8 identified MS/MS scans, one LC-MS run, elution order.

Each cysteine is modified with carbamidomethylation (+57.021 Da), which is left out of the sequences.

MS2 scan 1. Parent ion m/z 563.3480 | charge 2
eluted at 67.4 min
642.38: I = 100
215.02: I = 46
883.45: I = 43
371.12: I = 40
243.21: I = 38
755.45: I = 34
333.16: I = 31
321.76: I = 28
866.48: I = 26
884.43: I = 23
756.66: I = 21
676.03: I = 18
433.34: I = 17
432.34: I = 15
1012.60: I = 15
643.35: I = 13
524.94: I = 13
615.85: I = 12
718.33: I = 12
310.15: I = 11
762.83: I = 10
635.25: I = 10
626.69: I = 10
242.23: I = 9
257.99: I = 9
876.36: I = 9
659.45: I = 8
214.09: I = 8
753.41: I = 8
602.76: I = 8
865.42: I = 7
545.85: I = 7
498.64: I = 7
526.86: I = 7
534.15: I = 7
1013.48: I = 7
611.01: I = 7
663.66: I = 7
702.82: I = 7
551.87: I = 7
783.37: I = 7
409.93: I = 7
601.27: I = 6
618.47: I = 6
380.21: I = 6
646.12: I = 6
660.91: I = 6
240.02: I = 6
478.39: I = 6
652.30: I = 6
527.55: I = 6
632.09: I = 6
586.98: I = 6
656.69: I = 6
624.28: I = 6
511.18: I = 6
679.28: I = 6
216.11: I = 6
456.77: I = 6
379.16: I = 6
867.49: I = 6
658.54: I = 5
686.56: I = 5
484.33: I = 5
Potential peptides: {"IEQLPLVSVK": 0.99}
Precursor error: +0.8 ppm
Residues whose order the peaks leave open: P5-L6, S8-K10
Explained peaks:
642.38: I = 100 <y6>
215.02: I = 46 <a2>
883.45: I = 43 <y8>
371.12: I = 40 <b3>
243.21: I = 38 <b2>
755.45: I = 34 <y7>
333.16: I = 31 <y3>
321.76: I = 28 <y6++>
866.48: I = 26 <y8-NH3>
884.43: I = 23 <y8 M+1>
756.66: I = 21 <?>
676.03: I = 18 <?>
433.34: I = 17 <y8-H2O++>
432.34: I = 15 <y4>
1012.60: I = 15 <y9>
643.35: I = 13 <y6 M+1>
524.94: I = 13 <?>
615.85: I = 12 <?>
718.33: I = 12 <?>
310.15: I = 11 <?>
762.83: I = 10 <?>
635.25: I = 10 <?>
626.69: I = 10 <?>
242.23: I = 9 <?>
257.99: I = 9 <?>
876.36: I = 9 <?>
659.45: I = 8 <?>
214.09: I = 8 <?>
753.41: I = 8 <?>
602.76: I = 8 <?>
865.42: I = 7 <y8-H2O>
545.85: I = 7 <?>
498.64: I = 7 <?>
526.86: I = 7 <?>
534.15: I = 7 <?>
1013.48: I = 7 <y9 M+1>
611.01: I = 7 <?>
663.66: I = 7 <?>
702.82: I = 7 <?>
551.87: I = 7 <?>
783.37: I = 7 <?>
409.93: I = 7 <?>
601.27: I = 6 <?>
618.47: I = 6 <?>
380.21: I = 6 <?>
646.12: I = 6 <?>
660.91: I = 6 <?>
240.02: I = 6 <?>
478.39: I = 6 <?>
652.30: I = 6 <?>
527.55: I = 6 <?>
632.09: I = 6 <?>
586.98: I = 6 <?>
656.69: I = 6 <?>
624.28: I = 6 <y6-H2O>
511.18: I = 6 <?>
679.28: I = 6 <?>
216.11: I = 6 <?>
456.77: I = 6 <?>
379.16: I = 6 <?>
867.49: I = 6 <y8-NH3 M+1>
658.54: I = 5 <?>
686.56: I = 5 <?>
484.33: I = 5 <b4>

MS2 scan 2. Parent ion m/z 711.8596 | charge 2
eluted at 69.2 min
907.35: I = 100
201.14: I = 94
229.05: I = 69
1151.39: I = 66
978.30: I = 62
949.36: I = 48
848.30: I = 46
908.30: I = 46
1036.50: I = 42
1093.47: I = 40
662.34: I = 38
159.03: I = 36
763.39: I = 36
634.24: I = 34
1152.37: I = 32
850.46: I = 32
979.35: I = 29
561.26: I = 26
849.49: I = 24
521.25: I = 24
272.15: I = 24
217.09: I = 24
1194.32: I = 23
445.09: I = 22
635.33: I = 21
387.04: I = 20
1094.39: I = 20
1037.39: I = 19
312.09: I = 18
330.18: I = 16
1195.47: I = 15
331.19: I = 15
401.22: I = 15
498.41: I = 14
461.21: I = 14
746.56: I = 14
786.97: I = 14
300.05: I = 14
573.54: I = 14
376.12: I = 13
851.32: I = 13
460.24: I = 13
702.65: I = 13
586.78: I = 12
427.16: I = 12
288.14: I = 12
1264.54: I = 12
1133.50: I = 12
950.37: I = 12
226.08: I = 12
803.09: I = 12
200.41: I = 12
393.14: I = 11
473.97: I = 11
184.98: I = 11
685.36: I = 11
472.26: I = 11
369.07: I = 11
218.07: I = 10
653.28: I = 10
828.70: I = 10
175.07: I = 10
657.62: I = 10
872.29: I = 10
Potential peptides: {"SALDSTWTTEIAK": 0.99}
Precursor error: +0.6 ppm
Residues whose order the peaks leave open: S1-A2, A12-K13
Explained peaks:
907.35: I = 100 <?>
201.14: I = 94 <?>
229.05: I = 69 <?>
1151.39: I = 66 <y10>
978.30: I = 62 <?>
949.36: I = 48 <y8>
848.30: I = 46 <y7>
908.30: I = 46 <?>
1036.50: I = 42 <y9>
1093.47: I = 40 <?>
662.34: I = 38 <y6>
159.03: I = 36 <?>
763.39: I = 36 <?>
634.24: I = 34 <?>
1152.37: I = 32 <y10 M+1>
850.46: I = 32 <?>
979.35: I = 29 <?>
561.26: I = 26 <y5>
849.49: I = 24 <y7 M+1>
521.25: I = 24 <?>
272.15: I = 24 <b3>
217.09: I = 24 <?>
1194.32: I = 23 <?>
445.09: I = 22 <?>
635.33: I = 21 <?>
387.04: I = 20 <b4>
1094.39: I = 20 <?>
1037.39: I = 19 <y9 M+1>
312.09: I = 18 <?>
330.18: I = 16 <?>
1195.47: I = 15 <?>
331.19: I = 15 <y3>
401.22: I = 15 <?>
498.41: I = 14 <?>
461.21: I = 14 <?>
746.56: I = 14 <?>
786.97: I = 14 <?>
300.05: I = 14 <?>
573.54: I = 14 <?>
376.12: I = 13 <?>
851.32: I = 13 <?>
460.24: I = 13 <y4>
702.65: I = 13 <?>
586.78: I = 12 <?>
427.16: I = 12 <?>
288.14: I = 12 <?>
1264.54: I = 12 <y11>
1133.50: I = 12 <y10-H2O>
950.37: I = 12 <y8 M+1>
226.08: I = 12 <?>
803.09: I = 12 <?>
200.41: I = 12 <?>
393.14: I = 11 <?>
473.97: I = 11 <?>
184.98: I = 11 <?>
685.36: I = 11 <?>
472.26: I = 11 <?>
369.07: I = 11 <b4-H2O>
218.07: I = 10 <y2>
653.28: I = 10 <?>
828.70: I = 10 <?>
175.07: I = 10 <?>
657.62: I = 10 <?>
872.29: I = 10 <?>

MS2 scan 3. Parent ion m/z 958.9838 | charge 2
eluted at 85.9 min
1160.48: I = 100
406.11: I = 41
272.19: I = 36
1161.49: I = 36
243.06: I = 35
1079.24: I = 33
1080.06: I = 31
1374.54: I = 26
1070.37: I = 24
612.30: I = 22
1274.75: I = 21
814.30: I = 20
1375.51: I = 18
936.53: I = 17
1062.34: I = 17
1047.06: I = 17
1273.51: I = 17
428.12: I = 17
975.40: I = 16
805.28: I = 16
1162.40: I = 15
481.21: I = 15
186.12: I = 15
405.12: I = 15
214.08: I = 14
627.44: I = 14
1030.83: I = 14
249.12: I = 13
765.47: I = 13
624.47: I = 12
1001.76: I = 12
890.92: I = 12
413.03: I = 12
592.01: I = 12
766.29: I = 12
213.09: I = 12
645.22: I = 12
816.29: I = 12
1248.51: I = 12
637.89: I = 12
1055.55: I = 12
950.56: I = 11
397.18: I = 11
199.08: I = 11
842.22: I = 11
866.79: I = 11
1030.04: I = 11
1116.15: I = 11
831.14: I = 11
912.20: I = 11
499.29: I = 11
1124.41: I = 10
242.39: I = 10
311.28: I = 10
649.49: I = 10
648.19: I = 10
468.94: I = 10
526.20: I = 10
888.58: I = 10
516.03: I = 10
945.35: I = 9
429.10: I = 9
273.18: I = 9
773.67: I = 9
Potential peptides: {"NVSELTLGECAMLAGVPR": 0.99}
Precursor error: +1.8 ppm
Residues whose order the peaks leave open: N1-V2, S3-L5, G8-M12, G15-V16, P17-R18
Explained peaks:
1160.48: I = 100 <y11>
406.11: I = 41 <?>
272.19: I = 36 <y2>
1161.49: I = 36 <y11 M+1>
243.06: I = 35 <?>
1079.24: I = 33 <?>
1080.06: I = 31 <?>
1374.54: I = 26 <y13>
1070.37: I = 24 <?>
612.30: I = 22 <y6>
1274.75: I = 21 <?>
814.30: I = 20 <y8 or b8>
1375.51: I = 18 <y13 M+1>
936.53: I = 17 <?>
1062.34: I = 17 <?>
1047.06: I = 17 <?>
1273.51: I = 17 <y12>
428.12: I = 17 <y4>
975.40: I = 16 <?>
805.28: I = 16 <?>
1162.40: I = 15 <?>
481.21: I = 15 <y5-H2O>
186.12: I = 15 <?>
405.12: I = 15 <?>
214.08: I = 14 <b2>
627.44: I = 14 <?>
1030.83: I = 14 <?>
249.12: I = 13 <?>
765.47: I = 13 <?>
624.47: I = 12 <?>
1001.76: I = 12 <?>
890.92: I = 12 <?>
413.03: I = 12 <b4-NH3>
592.01: I = 12 <?>
766.29: I = 12 <?>
213.09: I = 12 <?>
645.22: I = 12 <?>
816.29: I = 12 <?>
1248.51: I = 12 <?>
637.89: I = 12 <?>
1055.55: I = 12 <?>
950.56: I = 11 <?>
397.18: I = 11 <?>
199.08: I = 11 <?>
842.22: I = 11 <?>
866.79: I = 11 <?>
1030.04: I = 11 <?>
1116.15: I = 11 <?>
831.14: I = 11 <?>
912.20: I = 11 <?>
499.29: I = 11 <y5>
1124.41: I = 10 <?>
242.39: I = 10 <?>
311.28: I = 10 <?>
649.49: I = 10 <?>
648.19: I = 10 <?>
468.94: I = 10 <?>
526.20: I = 10 <b5-NH3>
888.58: I = 10 <?>
516.03: I = 10 <?>
945.35: I = 9 <?>
429.10: I = 9 <?>
273.18: I = 9 <?>
773.67: I = 9 <?>

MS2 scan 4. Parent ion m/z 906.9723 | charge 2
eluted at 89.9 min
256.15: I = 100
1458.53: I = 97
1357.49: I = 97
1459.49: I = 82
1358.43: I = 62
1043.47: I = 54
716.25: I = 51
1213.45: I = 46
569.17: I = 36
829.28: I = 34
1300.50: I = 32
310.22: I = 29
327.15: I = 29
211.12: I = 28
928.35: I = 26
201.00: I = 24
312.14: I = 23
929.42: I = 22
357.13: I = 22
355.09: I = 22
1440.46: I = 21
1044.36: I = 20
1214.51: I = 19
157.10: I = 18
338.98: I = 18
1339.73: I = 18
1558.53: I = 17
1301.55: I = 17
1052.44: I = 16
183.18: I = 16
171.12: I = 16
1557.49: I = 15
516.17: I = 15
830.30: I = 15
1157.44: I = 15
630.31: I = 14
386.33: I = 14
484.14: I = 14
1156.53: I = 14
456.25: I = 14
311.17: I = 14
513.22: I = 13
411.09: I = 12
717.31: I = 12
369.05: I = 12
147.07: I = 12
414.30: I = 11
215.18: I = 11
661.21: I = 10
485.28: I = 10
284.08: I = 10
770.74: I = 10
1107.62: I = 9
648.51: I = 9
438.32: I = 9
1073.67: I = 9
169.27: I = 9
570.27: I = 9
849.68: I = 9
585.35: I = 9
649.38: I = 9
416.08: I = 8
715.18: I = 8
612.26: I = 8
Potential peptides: {"VGVVTGSGIDVLFGSDYK": 0.99}
Precursor error: -0.3 ppm
Residues whose order the peaks leave open: V1-G2, G14-Y17
Explained peaks:
256.15: I = 100 <b3>
1458.53: I = 97 <y14>
1357.49: I = 97 <y13>
1459.49: I = 82 <y14 M+1>
1358.43: I = 62 <y13 M+1>
1043.47: I = 54 <y9>
716.25: I = 51 <y6>
1213.45: I = 46 <y11>
569.17: I = 36 <y5>
829.28: I = 34 <y7>
1300.50: I = 32 <y12>
310.22: I = 29 <?>
327.15: I = 29 <a4>
211.12: I = 28 <?>
928.35: I = 26 <y8>
201.00: I = 24 <?>
312.14: I = 23 <?>
929.42: I = 22 <?>
357.13: I = 22 <?>
355.09: I = 22 <b4>
1440.46: I = 21 <?>
1044.36: I = 20 <y9 M+1>
1214.51: I = 19 <y11 M+1>
157.10: I = 18 <b2>
338.98: I = 18 <?>
1339.73: I = 18 <?>
1558.53: I = 17 <?>
1301.55: I = 17 <?>
1052.44: I = 16 <?>
183.18: I = 16 <?>
171.12: I = 16 <?>
1557.49: I = 15 <?>
516.17: I = 15 <?>
830.30: I = 15 <y7 M+1>
1157.44: I = 15 <?>
630.31: I = 14 <?>
386.33: I = 14 <?>
484.14: I = 14 <?>
1156.53: I = 14 <y10>
456.25: I = 14 <b5>
311.17: I = 14 <?>
513.22: I = 13 <b6>
411.09: I = 12 <?>
717.31: I = 12 <y6 M+1>
369.05: I = 12 <?>
147.07: I = 12 <y1>
414.30: I = 11 <?>
215.18: I = 11 <?>
661.21: I = 10 <?>
485.28: I = 10 <?>
284.08: I = 10 <?>
770.74: I = 10 <?>
1107.62: I = 9 <?>
648.51: I = 9 <?>
438.32: I = 9 <?>
1073.67: I = 9 <?>
169.27: I = 9 <?>
570.27: I = 9 <y5 M+1>
849.68: I = 9 <?>
585.35: I = 9 <?>
649.38: I = 9 <?>
416.08: I = 8 <?>
715.18: I = 8 <?>
612.26: I = 8 <?>

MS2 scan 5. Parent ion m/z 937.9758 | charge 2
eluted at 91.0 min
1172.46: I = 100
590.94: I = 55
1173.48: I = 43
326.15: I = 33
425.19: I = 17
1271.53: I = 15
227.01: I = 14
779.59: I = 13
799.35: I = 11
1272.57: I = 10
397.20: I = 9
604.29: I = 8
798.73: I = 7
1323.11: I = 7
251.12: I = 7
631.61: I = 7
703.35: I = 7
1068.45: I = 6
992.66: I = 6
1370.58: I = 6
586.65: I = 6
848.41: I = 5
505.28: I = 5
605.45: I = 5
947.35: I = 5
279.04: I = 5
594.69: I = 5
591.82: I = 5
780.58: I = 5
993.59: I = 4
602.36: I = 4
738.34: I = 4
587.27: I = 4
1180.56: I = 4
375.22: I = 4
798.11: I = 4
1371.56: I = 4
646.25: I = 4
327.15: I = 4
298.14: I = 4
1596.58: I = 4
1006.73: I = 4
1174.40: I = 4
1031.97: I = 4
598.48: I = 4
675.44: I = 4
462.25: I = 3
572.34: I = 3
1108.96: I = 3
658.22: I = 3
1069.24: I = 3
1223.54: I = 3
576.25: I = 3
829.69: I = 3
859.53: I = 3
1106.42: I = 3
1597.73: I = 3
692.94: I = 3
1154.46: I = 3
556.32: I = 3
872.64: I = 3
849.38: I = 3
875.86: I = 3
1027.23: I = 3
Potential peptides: {"MFPEVVPQVSDALSPMK": 0.99}
Precursor error: +2.8 ppm
Residues whose order the peaks leave open: M1-F2, P3-E4, P7-Q8, S10-D11, A12-L13, P15-K17
Explained peaks:
1172.46: I = 100 <y11>
590.94: I = 55 <?>
1173.48: I = 43 <y11 M+1>
326.15: I = 33 <?>
425.19: I = 17 <y8++>
1271.53: I = 15 <y12>
227.01: I = 14 <?>
779.59: I = 13 <?>
799.35: I = 11 <y15++>
1272.57: I = 10 <y12 M+1>
397.20: I = 9 <?>
604.29: I = 8 <b5>
798.73: I = 7 <?>
1323.11: I = 7 <?>
251.12: I = 7 <a2>
631.61: I = 7 <?>
703.35: I = 7 <b6>
1068.45: I = 6 <?>
992.66: I = 6 <?>
1370.58: I = 6 <y13>
586.65: I = 6 <?>
848.41: I = 5 <y8>
505.28: I = 5 <b4>
605.45: I = 5 <?>
947.35: I = 5 <y9>
279.04: I = 5 <b2>
594.69: I = 5 <?>
591.82: I = 5 <?>
780.58: I = 5 <?>
993.59: I = 4 <?>
602.36: I = 4 <?>
738.34: I = 4 <?>
587.27: I = 4 <?>
1180.56: I = 4 <?>
375.22: I = 4 <y3>
798.11: I = 4 <?>
1371.56: I = 4 <y13 M+1>
646.25: I = 4 <y6>
327.15: I = 4 <?>
298.14: I = 4 <?>
1596.58: I = 4 <?>
1006.73: I = 4 <?>
1174.40: I = 4 <?>
1031.97: I = 4 <?>
598.48: I = 4 <?>
675.44: I = 4 <?>
462.25: I = 3 <y4>
572.34: I = 3 <?>
1108.96: I = 3 <?>
658.22: I = 3 <?>
1069.24: I = 3 <?>
1223.54: I = 3 <?>
576.25: I = 3 <a5>
829.69: I = 3 <?>
859.53: I = 3 <?>
1106.42: I = 3 <?>
1597.73: I = 3 <?>
692.94: I = 3 <?>
1154.46: I = 3 <y11-H2O>
556.32: I = 3 <?>
872.64: I = 3 <?>
849.38: I = 3 <y8 M+1>
875.86: I = 3 <?>
1027.23: I = 3 <?>

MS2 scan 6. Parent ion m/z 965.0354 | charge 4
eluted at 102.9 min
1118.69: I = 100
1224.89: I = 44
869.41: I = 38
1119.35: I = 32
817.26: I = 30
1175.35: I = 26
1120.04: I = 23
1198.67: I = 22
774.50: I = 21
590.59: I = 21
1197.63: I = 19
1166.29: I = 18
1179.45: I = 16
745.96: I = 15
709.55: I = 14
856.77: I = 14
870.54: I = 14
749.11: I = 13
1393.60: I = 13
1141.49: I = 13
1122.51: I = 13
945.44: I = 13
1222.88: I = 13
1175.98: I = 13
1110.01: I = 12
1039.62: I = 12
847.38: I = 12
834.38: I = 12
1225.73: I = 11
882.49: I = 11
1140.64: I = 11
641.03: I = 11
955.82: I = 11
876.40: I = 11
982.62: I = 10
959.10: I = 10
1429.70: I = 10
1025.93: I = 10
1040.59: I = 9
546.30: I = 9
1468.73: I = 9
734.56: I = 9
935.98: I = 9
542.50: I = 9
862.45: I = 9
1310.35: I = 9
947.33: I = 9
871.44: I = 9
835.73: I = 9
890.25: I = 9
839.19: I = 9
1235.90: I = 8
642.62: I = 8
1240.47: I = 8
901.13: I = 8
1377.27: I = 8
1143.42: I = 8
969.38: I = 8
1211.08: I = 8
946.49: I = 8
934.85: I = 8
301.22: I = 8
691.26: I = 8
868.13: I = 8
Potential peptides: {"NYTNKEMQAVTIAKTIEDGQIVIVGTGLPLIGASLAK": 0.90}
Precursor error: +2.7 ppm
Residues whose order the peaks leave open: N1-V10, T11-I12, A13-T15, I16-Q20, I23-V24, P29-I31, G32-K37
Explained peaks:
1118.69: I = 100 <b20++>
1224.89: I = 44 <b22++>
869.41: I = 38 <y9>
1119.35: I = 32 <?>
817.26: I = 30 <?>
1175.35: I = 26 <b21++>
1120.04: I = 23 <?>
1198.67: I = 22 <?>
774.50: I = 21 <?>
590.59: I = 21 <?>
1197.63: I = 19 <y13>
1166.29: I = 18 <?>
1179.45: I = 16 <b10>
745.96: I = 15 <?>
709.55: I = 14 <?>
856.77: I = 14 <?>
870.54: I = 14 <y9 M+1>
749.11: I = 13 <?>
1393.60: I = 13 <b12>
1141.49: I = 13 <?>
1122.51: I = 13 <y33+++ or y12-H2O>
945.44: I = 13 <?>
1222.88: I = 13 <?>
1175.98: I = 13 <?>
1110.01: I = 12 <?>
1039.62: I = 12 <y11>
847.38: I = 12 <b15++>
834.38: I = 12 <?>
1225.73: I = 11 <?>
882.49: I = 11 <?>
1140.64: I = 11 <y12>
641.03: I = 11 <?>
955.82: I = 11 <?>
876.40: I = 11 <?>
982.62: I = 10 <y10>
959.10: I = 10 <?>
1429.70: I = 10 <?>
1025.93: I = 10 <b18++ or y21++>
1040.59: I = 9 <y11 M+1>
546.30: I = 9 <y6>
1468.73: I = 9 <?>
734.56: I = 9 <?>
935.98: I = 9 <?>
542.50: I = 9 <?>
862.45: I = 9 <?>
1310.35: I = 9 <?>
947.33: I = 9 <?>
871.44: I = 9 <?>
835.73: I = 9 <?>
890.25: I = 9 <?>
839.19: I = 9 <?>
1235.90: I = 8 <?>
642.62: I = 8 <?>
1240.47: I = 8 <?>
901.13: I = 8 <?>
1377.27: I = 8 <?>
1143.42: I = 8 <?>
969.38: I = 8 <?>
1211.08: I = 8 <?>
946.49: I = 8 <?>
934.85: I = 8 <?>
301.22: I = 8 <?>
691.26: I = 8 <?>
868.13: I = 8 <?>

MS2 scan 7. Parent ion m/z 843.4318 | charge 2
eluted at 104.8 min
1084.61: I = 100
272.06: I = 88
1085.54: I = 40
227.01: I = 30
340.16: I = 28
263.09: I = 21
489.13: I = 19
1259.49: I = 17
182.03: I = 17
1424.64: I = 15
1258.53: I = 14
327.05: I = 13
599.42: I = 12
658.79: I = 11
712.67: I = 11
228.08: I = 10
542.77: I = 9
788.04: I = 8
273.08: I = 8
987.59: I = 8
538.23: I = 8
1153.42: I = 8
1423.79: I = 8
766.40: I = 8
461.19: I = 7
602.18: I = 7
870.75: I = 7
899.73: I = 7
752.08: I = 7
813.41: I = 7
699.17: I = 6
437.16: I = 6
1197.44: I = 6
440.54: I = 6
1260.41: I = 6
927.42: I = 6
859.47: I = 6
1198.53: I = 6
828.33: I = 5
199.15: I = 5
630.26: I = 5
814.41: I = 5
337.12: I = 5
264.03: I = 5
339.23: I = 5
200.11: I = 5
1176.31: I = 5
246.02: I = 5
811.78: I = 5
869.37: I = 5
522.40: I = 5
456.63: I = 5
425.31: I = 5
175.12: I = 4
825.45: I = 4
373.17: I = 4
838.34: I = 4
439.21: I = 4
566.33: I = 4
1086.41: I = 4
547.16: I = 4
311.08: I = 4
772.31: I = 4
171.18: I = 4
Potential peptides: {"DM[+15.9949]PELPGAIFIVDPR": 0.99}
Precursor error: -0.2 ppm
Residues whose order the peaks leave open: D1-M2, P3-E4, G7-A8, I9-F10, I11-D13
Explained peaks:
1084.61: I = 100 <y10>
272.06: I = 88 <y2>
1085.54: I = 40 <y10 M+1>
227.01: I = 30 <?>
340.16: I = 28 <?>
263.09: I = 21 <b2>
489.13: I = 19 <b4>
1259.49: I = 17 <?>
182.03: I = 17 <?>
1424.64: I = 15 <?>
1258.53: I = 14 <?>
327.05: I = 13 <?>
599.42: I = 12 <y5>
658.79: I = 11 <?>
712.67: I = 11 <y13++>
228.08: I = 10 <?>
542.77: I = 9 <y10++>
788.04: I = 8 <?>
273.08: I = 8 <?>
987.59: I = 8 <y9>
538.23: I = 8 <?>
1153.42: I = 8 <?>
1423.79: I = 8 <y13>
766.40: I = 8 <?>
461.19: I = 7 <a4>
602.18: I = 7 <b5>
870.75: I = 7 <?>
899.73: I = 7 <?>
752.08: I = 7 <?>
813.41: I = 7 <?>
699.17: I = 6 <b6>
437.16: I = 6 <?>
1197.44: I = 6 <?>
440.54: I = 6 <?>
1260.41: I = 6 <?>
927.42: I = 6 <?>
859.47: I = 6 <y7>
1198.53: I = 6 <?>
828.33: I = 5 <?>
199.15: I = 5 <?>
630.26: I = 5 <?>
814.41: I = 5 <?>
337.12: I = 5 <?>
264.03: I = 5 <?>
339.23: I = 5 <?>
200.11: I = 5 <?>
1176.31: I = 5 <?>
246.02: I = 5 <b2-NH3>
811.78: I = 5 <?>
869.37: I = 5 <?>
522.40: I = 5 <?>
456.63: I = 5 <?>
425.31: I = 5 <?>
175.12: I = 4 <y1>
825.45: I = 4 <?>
373.17: I = 4 <?>
838.34: I = 4 <?>
439.21: I = 4 <?>
566.33: I = 4 <?>
1086.41: I = 4 <?>
547.16: I = 4 <?>
311.08: I = 4 <?>
772.31: I = 4 <?>
171.18: I = 4 <?>

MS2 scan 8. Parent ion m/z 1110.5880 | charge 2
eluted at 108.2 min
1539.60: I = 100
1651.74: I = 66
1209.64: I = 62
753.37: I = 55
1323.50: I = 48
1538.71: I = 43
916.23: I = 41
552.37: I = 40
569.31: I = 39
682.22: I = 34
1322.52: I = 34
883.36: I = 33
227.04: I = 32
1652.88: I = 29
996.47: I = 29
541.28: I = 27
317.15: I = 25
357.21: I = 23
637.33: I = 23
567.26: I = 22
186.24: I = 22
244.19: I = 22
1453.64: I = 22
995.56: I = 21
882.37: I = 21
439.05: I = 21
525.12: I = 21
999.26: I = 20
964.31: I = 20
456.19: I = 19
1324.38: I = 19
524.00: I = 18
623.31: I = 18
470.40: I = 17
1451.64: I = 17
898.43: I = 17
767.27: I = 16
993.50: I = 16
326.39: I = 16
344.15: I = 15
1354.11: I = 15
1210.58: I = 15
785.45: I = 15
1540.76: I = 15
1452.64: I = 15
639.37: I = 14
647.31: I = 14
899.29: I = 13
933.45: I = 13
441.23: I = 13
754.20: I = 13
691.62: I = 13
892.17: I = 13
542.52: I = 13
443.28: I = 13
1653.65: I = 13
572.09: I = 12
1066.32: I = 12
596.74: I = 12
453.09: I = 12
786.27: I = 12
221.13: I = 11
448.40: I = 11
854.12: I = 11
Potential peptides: {"LLENVISELVDLEGEYSGLK": 0.99}
Precursor error: +1.9 ppm
Residues whose order the peaks leave open: N4-V5, V10-D11, G14-E15, Y16-S17, G18-K20
Explained peaks:
1539.60: I = 100 <?>
1651.74: I = 66 <y15>
1209.64: I = 62 <y11>
753.37: I = 55 <y7>
1323.50: I = 48 <?>
1538.71: I = 43 <y14>
916.23: I = 41 <?>
552.37: I = 40 <?>
569.31: I = 39 <b5>
682.22: I = 34 <b6>
1322.52: I = 34 <y12>
883.36: I = 33 <?>
227.04: I = 32 <b2>
1652.88: I = 29 <y15 M+1>
996.47: I = 29 <?>
541.28: I = 27 <a5>
317.15: I = 25 <y3>
357.21: I = 23 <?>
637.33: I = 23 <?>
567.26: I = 22 <y5>
186.24: I = 22 <?>
244.19: I = 22 <?>
1453.64: I = 22 <?>
995.56: I = 21 <y9>
882.37: I = 21 <y8>
439.05: I = 21 <?>
525.12: I = 21 <?>
999.26: I = 20 <?>
964.31: I = 20 <?>
456.19: I = 19 <?>
1324.38: I = 19 <?>
524.00: I = 18 <?>
623.31: I = 18 <?>
470.40: I = 17 <?>
1451.64: I = 17 <y13>
898.43: I = 17 <b8>
767.27: I = 16 <?>
993.50: I = 16 <b9-H2O>
326.39: I = 16 <?>
344.15: I = 15 <?>
1354.11: I = 15 <?>
1210.58: I = 15 <y11 M+1>
785.45: I = 15 <?>
1540.76: I = 15 <?>
1452.64: I = 15 <y13 M+1>
639.37: I = 14 <?>
647.31: I = 14 <?>
899.29: I = 13 <?>
933.45: I = 13 <y17++>
441.23: I = 13 <?>
754.20: I = 13 <y7 M+1>
691.62: I = 13 <?>
892.17: I = 13 <?>
542.52: I = 13 <?>
443.28: I = 13 <?>
1653.65: I = 13 <?>
572.09: I = 12 <?>
1066.32: I = 12 <?>
596.74: I = 12 <?>
453.09: I = 12 <b4-NH3>
786.27: I = 12 <?>
221.13: I = 11 <?>
448.40: I = 11 <?>
854.12: I = 11 <?>

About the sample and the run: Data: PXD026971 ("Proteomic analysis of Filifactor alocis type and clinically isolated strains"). The sample analysed here came from Filifactor alocis. Sample conditions: material: cells; medium: fastidious anaerobe agar; time: 3 days; extract: tryptic digest (PreOmics iST). Cleaved with trypsin. How were the spectra acquired? On Orbitrap Fusion, using HCD. Fragments were measured at unit resolution, so match them within 0.5 m/z.